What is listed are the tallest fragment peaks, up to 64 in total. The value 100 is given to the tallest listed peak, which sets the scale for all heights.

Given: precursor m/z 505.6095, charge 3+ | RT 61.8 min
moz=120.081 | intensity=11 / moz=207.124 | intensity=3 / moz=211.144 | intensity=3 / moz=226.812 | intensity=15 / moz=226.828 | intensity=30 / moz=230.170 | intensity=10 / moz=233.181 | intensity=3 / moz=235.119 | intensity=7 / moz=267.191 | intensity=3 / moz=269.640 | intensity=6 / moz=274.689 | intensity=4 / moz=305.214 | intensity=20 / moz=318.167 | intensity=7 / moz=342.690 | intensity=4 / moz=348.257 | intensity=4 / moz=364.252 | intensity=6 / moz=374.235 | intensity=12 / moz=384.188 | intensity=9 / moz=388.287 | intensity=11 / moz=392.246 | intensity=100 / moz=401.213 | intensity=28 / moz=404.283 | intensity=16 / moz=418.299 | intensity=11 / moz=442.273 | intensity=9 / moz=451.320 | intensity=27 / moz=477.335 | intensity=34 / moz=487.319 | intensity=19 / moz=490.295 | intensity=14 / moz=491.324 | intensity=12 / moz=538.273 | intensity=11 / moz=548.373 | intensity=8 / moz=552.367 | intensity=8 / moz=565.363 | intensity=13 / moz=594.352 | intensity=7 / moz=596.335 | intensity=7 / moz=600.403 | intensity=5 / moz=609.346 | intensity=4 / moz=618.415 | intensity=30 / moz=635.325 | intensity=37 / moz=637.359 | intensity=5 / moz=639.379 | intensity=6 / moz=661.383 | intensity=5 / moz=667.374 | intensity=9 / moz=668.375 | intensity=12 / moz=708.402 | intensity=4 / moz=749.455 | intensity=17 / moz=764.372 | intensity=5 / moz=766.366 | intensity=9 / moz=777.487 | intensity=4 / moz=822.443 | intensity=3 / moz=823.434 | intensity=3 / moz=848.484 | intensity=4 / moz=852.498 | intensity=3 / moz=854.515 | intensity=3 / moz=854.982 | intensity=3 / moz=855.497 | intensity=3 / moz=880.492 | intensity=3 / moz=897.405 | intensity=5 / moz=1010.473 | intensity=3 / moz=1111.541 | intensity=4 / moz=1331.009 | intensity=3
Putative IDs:
1) [TMTpro]-VTIMMPHPER (0.99)
Molecular formula: C60[13C]7H112N16[15N]2O17S2
Calculated mass: 1513.8070 Da
Share of listed intensity explained: 38%
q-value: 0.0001
Observed mass: 1513.807 Da
Order not shown by the fragments: T2-I3, P8-R10
Marked peaks:
401.213: y3
538.273: y4
269.640: y4²⁺
635.325: y5
318.167: y5²⁺
766.366: y6
897.405: y7
1111.541: y9
404.283: b1
618.415: b3
749.455: b4
880.492: b5
384.188: y3-NH3
487.319: b2-H2O
600.403: b3-H2O
477.335: a2
852.498: a5
305.214: intact tag

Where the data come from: Peptides were generated by digestion with trypsin. Run on Orbitrap Fusion Lumos.